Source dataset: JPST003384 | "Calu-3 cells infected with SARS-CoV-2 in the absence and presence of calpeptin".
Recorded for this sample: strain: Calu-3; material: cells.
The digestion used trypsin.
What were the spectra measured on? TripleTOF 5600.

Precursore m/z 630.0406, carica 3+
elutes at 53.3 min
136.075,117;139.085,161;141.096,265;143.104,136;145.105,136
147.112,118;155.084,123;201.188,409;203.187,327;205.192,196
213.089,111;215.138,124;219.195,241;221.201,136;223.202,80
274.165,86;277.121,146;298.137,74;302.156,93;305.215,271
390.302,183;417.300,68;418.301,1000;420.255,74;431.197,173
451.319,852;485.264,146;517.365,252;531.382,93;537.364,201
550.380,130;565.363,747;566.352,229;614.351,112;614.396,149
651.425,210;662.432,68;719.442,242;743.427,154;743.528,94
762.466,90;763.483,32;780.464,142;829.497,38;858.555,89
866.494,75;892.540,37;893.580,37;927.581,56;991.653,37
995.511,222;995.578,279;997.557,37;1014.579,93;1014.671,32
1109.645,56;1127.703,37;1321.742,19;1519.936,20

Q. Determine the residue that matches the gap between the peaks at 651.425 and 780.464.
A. The interval measures 129.039 and matches glutamate (E), residue mass 129.043.

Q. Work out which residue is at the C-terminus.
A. K, lysine.

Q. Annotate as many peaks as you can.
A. b1 418.301, y1 451.319, b2 565.363, b4 719.442, y3 651.425, a2 537.364, a1 390.302, y4 780.464, y2 550.380, y4-H2O 762.466, b5 866.494

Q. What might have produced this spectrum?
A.
1. (+304.21)-LFPGFEIETVK(+304.21) (prob. 99%)